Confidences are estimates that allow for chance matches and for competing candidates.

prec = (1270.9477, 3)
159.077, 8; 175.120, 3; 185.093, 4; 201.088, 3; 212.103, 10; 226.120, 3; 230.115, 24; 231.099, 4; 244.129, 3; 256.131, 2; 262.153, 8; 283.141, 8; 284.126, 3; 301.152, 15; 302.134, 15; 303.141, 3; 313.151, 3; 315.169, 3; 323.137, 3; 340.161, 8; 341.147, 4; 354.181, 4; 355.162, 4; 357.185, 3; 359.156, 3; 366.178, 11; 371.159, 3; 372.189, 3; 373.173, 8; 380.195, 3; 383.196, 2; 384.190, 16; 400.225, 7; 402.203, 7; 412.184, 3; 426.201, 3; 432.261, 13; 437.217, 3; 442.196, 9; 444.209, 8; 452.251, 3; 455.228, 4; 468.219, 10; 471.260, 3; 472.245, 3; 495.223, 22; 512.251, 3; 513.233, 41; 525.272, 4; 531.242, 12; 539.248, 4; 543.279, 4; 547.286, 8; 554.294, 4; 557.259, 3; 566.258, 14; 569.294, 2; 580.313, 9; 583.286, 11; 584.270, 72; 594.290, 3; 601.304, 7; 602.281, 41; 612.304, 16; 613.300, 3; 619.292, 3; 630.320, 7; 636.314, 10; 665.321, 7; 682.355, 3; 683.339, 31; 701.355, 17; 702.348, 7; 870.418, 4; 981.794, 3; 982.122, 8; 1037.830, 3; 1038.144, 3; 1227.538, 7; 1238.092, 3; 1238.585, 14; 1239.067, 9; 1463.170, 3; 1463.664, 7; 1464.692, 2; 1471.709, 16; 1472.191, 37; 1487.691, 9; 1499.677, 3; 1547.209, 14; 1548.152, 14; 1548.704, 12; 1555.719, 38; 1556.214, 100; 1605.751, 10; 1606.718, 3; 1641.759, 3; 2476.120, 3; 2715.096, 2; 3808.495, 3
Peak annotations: 159.077 [b(2)] | 175.120 [y(1)] | 212.103 [b(3)-H2O] | 226.120 [internal QP] | 230.115 [b(3)] | 244.129 [internal AAT] | 262.153 [y(2)] | 283.141 [b(4)-H2O] | 301.152 [b(4)] | 315.169 [internal AAAT] | 340.161 [internal PNQ] | 354.181 [internal QQP] | 355.162 [internal QPE] | 372.189 [internal AATQ] | 373.173 [internal DAVS] | 380.195 [internal PAPN] | 384.190 [b(5)-H2O] | 400.225 [internal TQAV] | 402.203 [b(5)] | 432.261 [y(4)] | 468.219 [internal PNQQ] | 512.251 [b(6)-H2O] | 513.233 [b(6)-NH3] | 547.286 [y(5)] | 557.259 [y(9)++] | 583.286 [b(7)-H2O] | 584.270 [b(7)-NH3] | 601.304 [b(7)] | 636.314 [internal PAPNQQ] | 682.355 [b(8)-H2O] | 683.339 [b(8)-NH3] | 870.418 [y(7)] | 1227.538 [y(10)] | 1238.585 [y(20)++] | 1463.170 [y(24)-H2O++] | 1463.664 [y(24)-NH3++] | 1472.191 [y(24)++] | 1487.691 [y(12)] | 1547.209 [y(26)-H2O++] | 1556.214 [y(26)++] | 1605.751 [y(27)++] | 2476.120 [y(20)]
Call: SAAATQAVPAPNQQPEVFC[Carbamidomethyl]N[Deamidated]QIFINNEWHDAVSR
Conf.: 0.40
Other candidates: SAAATQAVPAPNQQPEVFC[Carbamidomethyl]NQ[Deamidated]IFINNEWHDAVSR 0.25; SAAATQ[Deamidated]AVPAPNQQPEVFC[Carbamidomethyl]NQIFINNEWHDAVSR 0.10
The doubt is over which residue is modified.
Measured neutral mass: 3809.821 Da

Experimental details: The sample was prepared from Homo sapiens. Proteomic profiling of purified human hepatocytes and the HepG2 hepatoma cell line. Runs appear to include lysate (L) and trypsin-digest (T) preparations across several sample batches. Recorded for this sample: method: Q Exactive, LC-MS/MS. These are HCD spectra.